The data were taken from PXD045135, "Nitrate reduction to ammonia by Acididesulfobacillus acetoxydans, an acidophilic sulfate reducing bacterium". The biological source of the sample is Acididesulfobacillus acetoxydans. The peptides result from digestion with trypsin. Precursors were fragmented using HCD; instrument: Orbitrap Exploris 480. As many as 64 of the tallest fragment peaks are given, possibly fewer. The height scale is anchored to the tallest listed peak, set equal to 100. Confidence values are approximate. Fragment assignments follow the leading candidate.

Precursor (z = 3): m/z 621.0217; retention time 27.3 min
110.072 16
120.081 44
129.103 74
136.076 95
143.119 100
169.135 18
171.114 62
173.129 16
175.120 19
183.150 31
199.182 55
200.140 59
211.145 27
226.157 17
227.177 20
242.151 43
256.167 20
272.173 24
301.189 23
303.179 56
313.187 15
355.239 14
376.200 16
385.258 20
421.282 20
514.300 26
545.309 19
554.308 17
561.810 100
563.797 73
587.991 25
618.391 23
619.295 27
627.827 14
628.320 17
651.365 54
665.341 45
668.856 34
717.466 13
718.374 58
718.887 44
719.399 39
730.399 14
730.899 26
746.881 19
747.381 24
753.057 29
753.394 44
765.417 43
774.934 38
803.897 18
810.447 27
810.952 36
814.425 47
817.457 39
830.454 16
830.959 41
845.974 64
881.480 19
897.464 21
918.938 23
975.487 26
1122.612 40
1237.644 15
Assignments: [(175.120, "y1"), (303.179, "y2"), (897.464, "y7"), (1122.612, "y9"), (561.810, "y9++"), (1237.644, "y10"), (668.856, "y11++"), (774.934, "y13++"), (810.447, "y14++"), (845.974, "y15++"), (171.114, "b2"), (242.151, "b3"), (313.187, "b4"), (143.119, "a2"), (256.167, "int. AAL"), (355.239, "int. VAAL"), (120.081, "immonium F"), (810.952, "y14++ iso1")]
Possible identities:
- AVAALVVDPKGFFKDQR (firm)
Mods: none
Elemental formula: C86H137N23O23
Calculated mass: 1860.0258 Da
Intensity explained: 34%
Bonds covered: 9 of 16
Precursor neutral mass: 1860.043 Da
Order not shown by the fragments: A1-V2, L5-V6, P9-K10, G11-D15